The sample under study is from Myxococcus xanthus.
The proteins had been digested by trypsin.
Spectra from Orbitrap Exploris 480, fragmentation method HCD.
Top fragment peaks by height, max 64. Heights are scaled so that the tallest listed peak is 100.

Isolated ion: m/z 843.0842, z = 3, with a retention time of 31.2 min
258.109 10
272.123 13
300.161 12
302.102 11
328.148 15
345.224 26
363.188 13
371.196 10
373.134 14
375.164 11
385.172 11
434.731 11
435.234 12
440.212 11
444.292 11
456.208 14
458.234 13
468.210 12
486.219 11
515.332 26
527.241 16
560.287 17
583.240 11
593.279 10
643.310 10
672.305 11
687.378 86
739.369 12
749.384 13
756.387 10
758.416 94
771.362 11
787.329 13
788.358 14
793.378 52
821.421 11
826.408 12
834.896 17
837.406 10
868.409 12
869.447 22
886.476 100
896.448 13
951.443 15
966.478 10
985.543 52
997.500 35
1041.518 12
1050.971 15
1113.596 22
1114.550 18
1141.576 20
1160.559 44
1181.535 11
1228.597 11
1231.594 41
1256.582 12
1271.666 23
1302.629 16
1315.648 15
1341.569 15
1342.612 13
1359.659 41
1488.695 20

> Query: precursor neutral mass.
2526.231 Da, calculated as (m/z − 1.00728) × 3.

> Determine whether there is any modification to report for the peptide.
Yes, as follows: deamidation on N4.

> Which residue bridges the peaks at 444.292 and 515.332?
The step is 71.040; alanine (A) has residue mass 71.037 and matches it.

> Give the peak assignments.
345.224 -> y3 +VAR | 444.292 -> y4 +V | 515.332 -> y5 +A | 687.378 -> y7 +GD | 758.416 -> y8 +A | 886.476 -> y9 +Q | 985.543 -> y10 +V | 1113.596 -> y11 +Q | 1271.666 -> y13 +GT | 821.421 -> y17++ | 1114.550 -> y22++ | 300.161 -> b3 +EVA | 486.219 -> b5 +N[Deamidated]A | 787.329 -> b7 +DW | 1256.582 -> b12 | 371.196 -> y8-NH3++ | 869.447 -> y9-NH3 | 434.731 -> y9-H2O++ | 435.234 -> y9-NH3++ | 756.387 -> y16-NH3++ | 468.210 -> b5-H2O | 583.240 -> b6-H2O | 837.406 -> prec-NH3+++ | 258.109 -> int. AN[Deamidated]A | 373.134 -> int. AN[Deamidated]AD

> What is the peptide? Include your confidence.
EVAN[Deamidated]ADWVLDAAGTQVQAGDAVVAR
ID confidence: strong